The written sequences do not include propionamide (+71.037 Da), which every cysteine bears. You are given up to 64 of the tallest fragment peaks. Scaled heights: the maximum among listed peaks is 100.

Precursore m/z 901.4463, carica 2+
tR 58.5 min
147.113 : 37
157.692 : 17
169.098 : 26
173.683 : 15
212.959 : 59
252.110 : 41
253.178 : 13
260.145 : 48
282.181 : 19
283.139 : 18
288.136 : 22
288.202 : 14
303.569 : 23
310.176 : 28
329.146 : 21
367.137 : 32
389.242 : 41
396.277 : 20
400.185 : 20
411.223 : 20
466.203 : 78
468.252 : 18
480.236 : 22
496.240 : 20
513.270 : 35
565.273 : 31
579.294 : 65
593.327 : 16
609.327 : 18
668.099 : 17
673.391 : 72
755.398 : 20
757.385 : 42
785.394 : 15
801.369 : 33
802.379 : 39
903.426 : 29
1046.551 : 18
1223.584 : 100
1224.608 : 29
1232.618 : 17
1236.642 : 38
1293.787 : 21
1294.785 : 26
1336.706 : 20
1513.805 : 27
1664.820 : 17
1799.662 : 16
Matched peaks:
147.113 → y1 +K
310.176 → y2 +Y
1664.820 → y15
252.110 → b2 +HN
367.137 → b3 +D
466.203 → b4 +V
579.294 → b5 +I
329.146 → int. NDV
Sequence: HNDVIPTMAEGVVEYK
Certainty: 90%
Modifications: none; Precursor mass error: +3.6 ppm; Share of listed intensity explained: 22%; Cleavages seen: 7 of 15; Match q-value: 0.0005; Source protein: Protein-serine/threonine kinase (PDK1, A0A3Q1LYU1); Position in protein: 151-166; Organism: Bos taurus; Observed mass: 1800.878 Da; Residues whose order the peaks leave open: P6-E14

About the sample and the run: The sample is from Bos taurus. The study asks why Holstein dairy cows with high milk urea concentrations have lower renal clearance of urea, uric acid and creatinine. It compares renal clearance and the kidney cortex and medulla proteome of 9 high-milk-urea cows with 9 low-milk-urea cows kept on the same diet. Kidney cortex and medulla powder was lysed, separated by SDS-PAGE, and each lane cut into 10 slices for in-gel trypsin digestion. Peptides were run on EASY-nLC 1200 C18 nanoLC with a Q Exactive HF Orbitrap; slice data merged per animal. Sample details: strain: German Holstein; material: kidney cortex and medulla; medium: total mixed ration, 15% crude protein. Proteolysis: trypsin. Run on Q Exactive HF.